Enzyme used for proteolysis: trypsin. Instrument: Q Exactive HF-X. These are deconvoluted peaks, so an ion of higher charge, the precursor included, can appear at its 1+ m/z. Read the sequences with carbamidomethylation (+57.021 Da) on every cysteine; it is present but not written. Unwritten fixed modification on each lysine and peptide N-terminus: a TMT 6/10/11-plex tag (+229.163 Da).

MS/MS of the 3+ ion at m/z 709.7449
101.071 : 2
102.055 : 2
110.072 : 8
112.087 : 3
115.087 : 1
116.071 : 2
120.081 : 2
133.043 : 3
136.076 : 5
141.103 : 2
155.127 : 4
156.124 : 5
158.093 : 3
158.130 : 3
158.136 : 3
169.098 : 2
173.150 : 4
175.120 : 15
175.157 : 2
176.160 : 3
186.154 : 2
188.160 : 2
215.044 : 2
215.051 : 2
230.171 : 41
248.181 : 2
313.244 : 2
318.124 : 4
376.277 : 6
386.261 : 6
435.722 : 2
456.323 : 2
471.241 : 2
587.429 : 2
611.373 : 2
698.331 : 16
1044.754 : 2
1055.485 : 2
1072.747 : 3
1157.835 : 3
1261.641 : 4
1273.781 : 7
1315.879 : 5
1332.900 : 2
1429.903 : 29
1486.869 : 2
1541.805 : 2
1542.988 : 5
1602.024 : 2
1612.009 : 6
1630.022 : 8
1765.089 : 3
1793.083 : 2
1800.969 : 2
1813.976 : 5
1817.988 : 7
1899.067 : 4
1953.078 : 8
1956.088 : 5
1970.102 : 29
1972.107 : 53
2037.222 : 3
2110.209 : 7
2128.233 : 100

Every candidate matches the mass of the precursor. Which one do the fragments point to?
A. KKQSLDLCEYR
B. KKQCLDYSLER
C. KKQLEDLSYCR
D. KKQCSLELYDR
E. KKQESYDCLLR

Choice C (KKQLEDLSYCR). b and y ion matches: 5 for A, 5 for B, 9 for C, 5 for D and 5 for E.

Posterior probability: 99%
Peaks accounted for: immonium Q = 101.071; immonium E = 102.055; immonium R-NH3 = 112.087; immonium C(cam) = 133.043; immonium Y = 136.076; y1-NH3 = 158.093; y1 = 175.120; tag ion = 230.171; y2-NH3 = 318.124; b1 = 587.429; y5 = 698.331; a3 = 1044.754; y8 = 1055.485; b3 = 1072.747; b6 = 1429.903; b7 = 1542.988; a8 = 1602.024; b8-H2O = 1612.009; b8 = 1630.022; a9 = 1765.089; b9 = 1793.083